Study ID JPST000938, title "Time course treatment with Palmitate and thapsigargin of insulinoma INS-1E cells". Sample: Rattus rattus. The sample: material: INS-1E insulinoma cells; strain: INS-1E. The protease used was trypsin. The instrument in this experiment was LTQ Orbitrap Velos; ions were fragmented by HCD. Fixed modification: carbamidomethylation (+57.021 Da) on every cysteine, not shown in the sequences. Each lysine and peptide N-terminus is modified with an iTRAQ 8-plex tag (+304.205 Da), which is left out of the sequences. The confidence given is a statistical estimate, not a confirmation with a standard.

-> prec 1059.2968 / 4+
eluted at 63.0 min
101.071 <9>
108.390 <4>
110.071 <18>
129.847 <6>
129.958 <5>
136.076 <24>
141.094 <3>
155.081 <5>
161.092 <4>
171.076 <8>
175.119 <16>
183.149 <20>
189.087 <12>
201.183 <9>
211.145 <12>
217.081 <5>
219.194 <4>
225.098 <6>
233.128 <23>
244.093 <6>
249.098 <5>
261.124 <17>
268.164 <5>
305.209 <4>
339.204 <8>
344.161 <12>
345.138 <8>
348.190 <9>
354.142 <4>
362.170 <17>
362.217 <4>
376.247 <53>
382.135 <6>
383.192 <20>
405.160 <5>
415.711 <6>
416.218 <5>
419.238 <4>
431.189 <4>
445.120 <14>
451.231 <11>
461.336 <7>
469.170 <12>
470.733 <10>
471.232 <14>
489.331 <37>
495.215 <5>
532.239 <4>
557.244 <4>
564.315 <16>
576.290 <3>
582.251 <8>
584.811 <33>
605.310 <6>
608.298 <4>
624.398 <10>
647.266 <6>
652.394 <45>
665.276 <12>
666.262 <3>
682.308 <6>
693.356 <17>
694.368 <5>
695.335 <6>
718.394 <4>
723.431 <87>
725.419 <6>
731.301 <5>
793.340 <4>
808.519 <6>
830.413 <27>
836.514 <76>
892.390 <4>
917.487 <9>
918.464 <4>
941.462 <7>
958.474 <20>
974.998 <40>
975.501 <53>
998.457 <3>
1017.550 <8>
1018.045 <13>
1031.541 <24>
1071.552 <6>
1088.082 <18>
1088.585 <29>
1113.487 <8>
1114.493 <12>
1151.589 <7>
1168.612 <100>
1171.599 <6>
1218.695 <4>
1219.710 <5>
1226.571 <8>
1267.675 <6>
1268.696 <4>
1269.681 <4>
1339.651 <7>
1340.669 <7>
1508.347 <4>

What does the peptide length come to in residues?
The peptide is 34 residues long.

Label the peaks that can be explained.
175.119 -> y1 +R | 451.231 -> y3 +FE | 564.315 -> y4 +L | 693.356 -> y5 +E | 830.413 -> y6 +H | 415.711 -> y6++ | 958.474 -> y7 +Q | 1071.552 -> y8 +I | 1168.612 -> y9 +P | 584.811 -> y9++ | 1267.675 -> y10 +V | 376.247 -> b1 +A | 489.331 -> b2 +L | 652.394 -> b3 +Y | 723.431 -> b4 +A | 836.514 -> b5 +I | 1218.695 -> b9 | 917.487 -> b14++ | 974.998 -> b15++ +D | 1031.541 -> b16++ +I | 1088.082 -> b17++ +L | 470.733 -> y7-H2O++ | 471.232 -> y7-NH3++ | 1151.589 -> y9-NH3 | 576.290 -> y9-NH3++ | 461.336 -> a2 | 624.398 -> a3 | 808.519 -> a5 | 155.081 -> internal PG | 161.092 -> internal TS-CO | 171.076 -> internal TS-H2O | 183.149 -> internal IP-CO | 189.087 -> internal TS | 211.145 -> internal IP | 217.081 -> internal TD | 225.098 -> internal SH | 233.128 -> internal PY-CO | 244.093 -> internal DQ | 261.124 -> internal PY | 268.164 -> internal IPG | 339.204 -> internal PIQ | 344.161 -> internal PYT-H2O | 345.138 -> internal TDQ | 348.190 -> internal LYA | 354.142 -> internal SHE | 362.170 -> internal PYT | 382.135 -> internal HED | 383.192 -> internal PGLD | 405.160 -> internal TSTD | 469.170 -> internal SHED | 495.215 -> internal HEDI | 605.310 -> internal PIQHE | 665.276 -> internal PYTSTD | 718.394 -> internal PIQHEL | 101.071 -> imm(Q) | 110.071 -> imm(H) | 136.076 -> imm(Y) | 305.209 -> cleaved tag | 416.218 -> y6++ 13C | 694.368 -> y5 13C | 975.501 -> b15++ 13C | 1088.585 -> b17++ 13C | 1219.710 -> b9 13C | 1268.696 -> y10 13C | 1269.681 -> y10 13C2

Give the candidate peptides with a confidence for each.
ALYAIPGLDYVSHEDILPYTSTDQVPIQHELFER
Match confidence: 0.99
Alternatives: -

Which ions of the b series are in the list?
b1, b2, b3, b4, b5, b9, b14, b15, b16 and b17.